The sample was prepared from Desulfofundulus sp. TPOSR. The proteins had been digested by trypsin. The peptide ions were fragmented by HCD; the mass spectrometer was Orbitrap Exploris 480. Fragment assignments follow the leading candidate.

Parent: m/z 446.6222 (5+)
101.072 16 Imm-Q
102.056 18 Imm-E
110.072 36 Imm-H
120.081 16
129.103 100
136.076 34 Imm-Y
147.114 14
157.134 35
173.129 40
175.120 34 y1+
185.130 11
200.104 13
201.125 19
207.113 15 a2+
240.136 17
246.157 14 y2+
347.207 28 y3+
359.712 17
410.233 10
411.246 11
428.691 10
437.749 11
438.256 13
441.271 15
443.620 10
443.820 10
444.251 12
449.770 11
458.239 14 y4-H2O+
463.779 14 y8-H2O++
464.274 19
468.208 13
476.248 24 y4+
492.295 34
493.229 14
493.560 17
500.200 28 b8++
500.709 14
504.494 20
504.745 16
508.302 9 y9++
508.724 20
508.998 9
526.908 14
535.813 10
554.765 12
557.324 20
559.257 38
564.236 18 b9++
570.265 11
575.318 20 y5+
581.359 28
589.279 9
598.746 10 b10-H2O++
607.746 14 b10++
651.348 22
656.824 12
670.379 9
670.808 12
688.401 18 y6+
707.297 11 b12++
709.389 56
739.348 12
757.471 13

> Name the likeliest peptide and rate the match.
AYDHHM(+15.99)LDQSAQKIVETAR
Conf.: 0.99
Lower-ranked matches: none

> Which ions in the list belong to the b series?
b8, b9, b10 and b12.

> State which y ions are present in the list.
y1, y2, y3, y4, y5, y6 and y9.

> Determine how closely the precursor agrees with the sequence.
The computed m/z is 446.6202; the error is therefore +4.6 ppm.

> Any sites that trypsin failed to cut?
missed=1; after K13.